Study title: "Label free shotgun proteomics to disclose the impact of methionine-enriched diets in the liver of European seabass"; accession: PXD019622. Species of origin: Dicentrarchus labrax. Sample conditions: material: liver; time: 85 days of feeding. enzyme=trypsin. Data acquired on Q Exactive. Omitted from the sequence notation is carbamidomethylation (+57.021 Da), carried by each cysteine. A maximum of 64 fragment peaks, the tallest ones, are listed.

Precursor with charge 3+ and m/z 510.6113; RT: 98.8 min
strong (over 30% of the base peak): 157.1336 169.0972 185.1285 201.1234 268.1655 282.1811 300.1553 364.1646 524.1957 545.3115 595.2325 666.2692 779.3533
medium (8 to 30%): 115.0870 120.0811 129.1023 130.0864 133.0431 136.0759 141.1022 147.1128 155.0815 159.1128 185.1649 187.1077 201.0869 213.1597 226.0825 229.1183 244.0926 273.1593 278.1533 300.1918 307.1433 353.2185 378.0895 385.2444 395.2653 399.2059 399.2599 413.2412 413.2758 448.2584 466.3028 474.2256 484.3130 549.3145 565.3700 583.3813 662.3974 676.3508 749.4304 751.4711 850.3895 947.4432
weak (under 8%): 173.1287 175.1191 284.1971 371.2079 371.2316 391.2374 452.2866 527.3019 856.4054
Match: VSLVLAPALAACGCK - near certain, 99%
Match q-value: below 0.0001
Peak labels: 147.1128: y1 +K, 307.1433: y2 +C, 364.1646: y3 +G, 524.1957: y4 +C, 595.2325: y5 +A, 666.2692: y6 +A, 779.3533: y7 +L, 850.3895: y8 +A, 947.4432: y9 +P, 474.2256: y9^2, 187.1077: b2 +VS, 300.1918: b3 +L, 399.2599: b4 +V, 583.3813: b6 +LA, 751.4711: b8 +PA, 129.1023: y1-H2O, 130.0864: y1-NH3, 169.0972: b2-H2O, 282.1811: b3-H2O, 565.3700: b6-H2O, 159.1128: a2, 157.1336: int LA-CO, 173.1287: int SL-CO, 185.1285: int LA, 185.1649: int LV-CO, 201.1234: int SL, 213.1597: int LV, 284.1971: int VLA, 353.2185: int LAPA, 378.0895: int CGC, 413.2758: int SLVL, 133.0431: immonium C(cam)